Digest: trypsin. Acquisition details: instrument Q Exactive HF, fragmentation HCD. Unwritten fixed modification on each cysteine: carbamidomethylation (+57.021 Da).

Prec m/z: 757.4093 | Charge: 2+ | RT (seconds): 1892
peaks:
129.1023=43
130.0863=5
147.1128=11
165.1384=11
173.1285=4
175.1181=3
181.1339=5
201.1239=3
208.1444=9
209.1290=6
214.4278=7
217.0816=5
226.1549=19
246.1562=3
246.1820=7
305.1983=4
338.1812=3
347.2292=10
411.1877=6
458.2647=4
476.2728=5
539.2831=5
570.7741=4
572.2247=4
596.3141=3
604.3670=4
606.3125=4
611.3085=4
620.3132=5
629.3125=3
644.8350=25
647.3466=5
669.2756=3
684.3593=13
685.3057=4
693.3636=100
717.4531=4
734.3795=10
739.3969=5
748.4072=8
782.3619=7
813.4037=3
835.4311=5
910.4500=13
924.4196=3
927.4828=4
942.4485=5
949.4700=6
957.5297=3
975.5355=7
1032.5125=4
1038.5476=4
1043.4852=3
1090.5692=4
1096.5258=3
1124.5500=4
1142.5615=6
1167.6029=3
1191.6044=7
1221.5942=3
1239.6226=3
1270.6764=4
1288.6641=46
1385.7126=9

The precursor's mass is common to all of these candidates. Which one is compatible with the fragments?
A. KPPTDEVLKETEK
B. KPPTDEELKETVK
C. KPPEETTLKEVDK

The answer is B, KPPTDEELKETVK.

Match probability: 99%
Fragment assignments: y1-18 = 129.10; y1-17 = 130.09; y1 = 147.11; b2-18 = 208.14; b2-17 = 209.13; internal TD = 217.08; b2 = 226.15; y2 = 246.18; b3-18 = 305.20; y3 = 347.23; internal PPTD = 411.19; y4-18 = 458.26; y4 = 476.27; b5 = 539.28; internal PTDEE = 572.22; y10(2+) = 596.31; y5 = 604.37; y11(2+) = 644.84; internal PPTDEE = 669.28; b12(2+) = 684.36; internal PTDEEL = 685.31; y12(2+) = 693.36; y6 = 717.45; parent-18(2+) = 748.41; b8 = 910.45; y8-18 = 957.53; y8 = 975.54; b9 = 1038.55; y9 = 1090.57; b10 = 1167.60; y10 = 1191.60; y11 = 1288.66; y12 = 1385.71
Probably mixed in: LSSEM[Oxidation]NTSTVNSAR/2 at m/z 756.85, with y1 = 175.12; b2 = 201.12; y2 = 246.16; y6 = 647.35; y7 = 734.38; y8 = 835.43; y9 = 949.47